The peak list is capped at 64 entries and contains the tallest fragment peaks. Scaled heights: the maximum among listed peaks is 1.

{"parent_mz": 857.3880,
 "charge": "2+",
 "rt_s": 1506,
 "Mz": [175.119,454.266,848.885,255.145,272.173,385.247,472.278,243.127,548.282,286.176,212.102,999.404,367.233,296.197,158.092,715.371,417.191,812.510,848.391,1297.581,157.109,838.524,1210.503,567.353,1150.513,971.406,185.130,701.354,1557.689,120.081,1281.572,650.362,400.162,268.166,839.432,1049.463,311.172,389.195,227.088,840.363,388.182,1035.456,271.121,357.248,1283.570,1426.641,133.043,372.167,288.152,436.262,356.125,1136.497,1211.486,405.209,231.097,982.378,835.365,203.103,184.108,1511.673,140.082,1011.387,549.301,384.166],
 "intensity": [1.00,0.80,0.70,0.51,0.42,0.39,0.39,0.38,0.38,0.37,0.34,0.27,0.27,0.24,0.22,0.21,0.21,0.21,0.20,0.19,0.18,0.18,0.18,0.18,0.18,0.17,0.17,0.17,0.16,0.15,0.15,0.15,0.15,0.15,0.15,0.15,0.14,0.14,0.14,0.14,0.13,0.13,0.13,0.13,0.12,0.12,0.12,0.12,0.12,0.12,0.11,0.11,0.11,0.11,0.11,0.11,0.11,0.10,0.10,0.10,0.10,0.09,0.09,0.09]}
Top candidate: RMEFTSSC(cam)PNVSE(me)R (prob. 0.90)
Modifications: carbamidomethylation on C8 and methylation on E13
Molecular formula: C69H112N22O25S2
Theoretical neutral mass: 1712.7610 Da
Mass error: +0.2 ppm
Matched intensity: 39%
Bonds covered: 8 of 13
Protein match: Beta-crystallin A1 (Cryba1, P02525)
Residues: 28-41
Order not fixed by the main ion series: R1-M2, S6-C8, P9-N10, S12-E13
Peak annotations: 120.081 -> imm. F; 133.043 -> imm. C(cam); 157.109 -> y1-H2O; 158.092 -> y1-NH3; 175.119 -> y1; 271.121 -> b2-NH3; 288.152 -> b2; 311.172 -> int. PNV; 388.182 -> y3-NH3; 389.195 -> a3; 400.162 -> b3-NH3; 405.209 -> y3; 417.191 -> b3; 715.371 -> y6; 848.391 -> parent-H2O^2; 848.885 -> parent-NH3^2; 971.406 -> a8; 982.378 -> b8-NH3; 999.404 -> b8; 1049.463 -> y9; 1150.513 -> y10; 1210.503 -> b10; 1297.581 -> y11; 1426.641 -> y12

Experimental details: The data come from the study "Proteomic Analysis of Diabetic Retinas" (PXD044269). Origin (species): Mus musculus. Sample details: strain: C57BL/6J; material: retina; extract: global proteome (no glycan enrichment). Digestion protease: trypsin. Fragmentation by HCD; spectra measured on LTQ Orbitrap Velos.